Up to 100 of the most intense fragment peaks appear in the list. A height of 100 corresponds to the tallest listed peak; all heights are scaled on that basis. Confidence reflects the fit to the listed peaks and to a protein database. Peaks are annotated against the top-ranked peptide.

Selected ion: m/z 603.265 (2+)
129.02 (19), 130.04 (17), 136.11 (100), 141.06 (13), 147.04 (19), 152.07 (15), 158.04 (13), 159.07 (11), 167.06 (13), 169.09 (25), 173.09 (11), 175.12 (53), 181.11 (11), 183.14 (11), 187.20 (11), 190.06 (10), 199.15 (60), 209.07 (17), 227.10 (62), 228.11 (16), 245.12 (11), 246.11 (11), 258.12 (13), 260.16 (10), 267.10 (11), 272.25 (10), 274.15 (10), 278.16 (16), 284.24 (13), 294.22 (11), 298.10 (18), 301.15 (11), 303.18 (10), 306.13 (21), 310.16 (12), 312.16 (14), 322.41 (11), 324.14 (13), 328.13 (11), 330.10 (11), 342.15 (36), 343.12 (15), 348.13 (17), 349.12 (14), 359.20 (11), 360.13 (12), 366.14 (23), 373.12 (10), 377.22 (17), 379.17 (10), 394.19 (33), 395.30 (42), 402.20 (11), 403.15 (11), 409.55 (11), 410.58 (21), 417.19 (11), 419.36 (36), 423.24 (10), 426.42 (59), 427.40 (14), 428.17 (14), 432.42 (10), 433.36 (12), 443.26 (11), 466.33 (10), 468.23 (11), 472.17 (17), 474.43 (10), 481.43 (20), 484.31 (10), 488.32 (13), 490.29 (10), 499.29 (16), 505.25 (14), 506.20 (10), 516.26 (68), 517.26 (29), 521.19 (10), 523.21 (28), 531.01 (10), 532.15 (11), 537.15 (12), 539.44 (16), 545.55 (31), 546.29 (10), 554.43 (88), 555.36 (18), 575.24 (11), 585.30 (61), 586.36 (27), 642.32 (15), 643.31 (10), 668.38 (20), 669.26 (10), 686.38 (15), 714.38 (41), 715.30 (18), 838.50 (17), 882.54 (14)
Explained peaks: 554.43: precursor-H3PO4++, 516.26: b9++, 227.10: b2, 585.30: y5-H3PO4, 199.15: a2, 175.12: y1, 395.30: b4, 342.15: y2, 523.21: b5, 586.36: y5-H3PO4 13C, 306.13: b3-H2O, 377.22: b4-H2O, 209.07: b2-H2O, 882.54: y7, 505.25: b5-H2O, 324.14: b3
Assignment: EPPAKEDPS[Phospho]R (confidence 95%)
Modified residues: phosphorylation on S9
Theoretical neutral mass: 1204.5125 Da
Cleavages seen: 6 of 9
Precursor neutral mass: 1204.515 Da
Order taken from the database: E1-P2, E6-P8

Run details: The sample was obtained from Mus musculus. Data were collected on Orbitrap Fusion Lumos. Fragment m/z values are accurate only to about 0.5.